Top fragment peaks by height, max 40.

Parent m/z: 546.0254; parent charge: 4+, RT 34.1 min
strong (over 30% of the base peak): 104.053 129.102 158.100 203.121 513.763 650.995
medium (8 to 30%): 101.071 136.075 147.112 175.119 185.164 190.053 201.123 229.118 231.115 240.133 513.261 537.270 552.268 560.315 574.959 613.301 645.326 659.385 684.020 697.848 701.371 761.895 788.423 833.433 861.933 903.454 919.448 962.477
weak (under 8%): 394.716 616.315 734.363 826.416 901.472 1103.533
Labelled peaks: 147.112: y1 | 560.315: y4 | 659.385: y5 | 788.423: y6 | 394.716: y6++ | 903.454: y7 | 1103.533: y9 | 552.268: y9++ | 616.315: y10++ | 697.848: y11++ | 761.895: y12++ | 826.416: y13++ | 861.933: y14++ | 574.959: y14+++ | 919.448: y15++ | 613.301: y15+++ | 650.995: y16+++ | 684.020: y17+++ | 231.115: b2 | 129.102: y1-H2O | 203.121: a2 | 201.123: internal-LD-CO | 229.118: internal-LD | 101.071: imm. Q | 104.053: imm. M | 136.075: imm. Y
Assignment: MVLDAEKYKAEDEVQREK (0.99)
Elemental formula: C93H153N25O33S
Error: -2.7 ppm
Share of listed intensity explained: 73%
Protein match: Heat shock 70 kDa protein 1-like (HSPA1L, P34931)
Protein positions: 520-537
Observed mass: 2180.072 Da

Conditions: In terms of species, the sample is from Homo sapiens. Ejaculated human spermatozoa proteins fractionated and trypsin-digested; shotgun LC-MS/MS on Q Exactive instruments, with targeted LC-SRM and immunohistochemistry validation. Conditions of this sample: material: ejaculated spermatozoa. Peptides were produced with trypsin as the protease. The fragments were produced by HCD.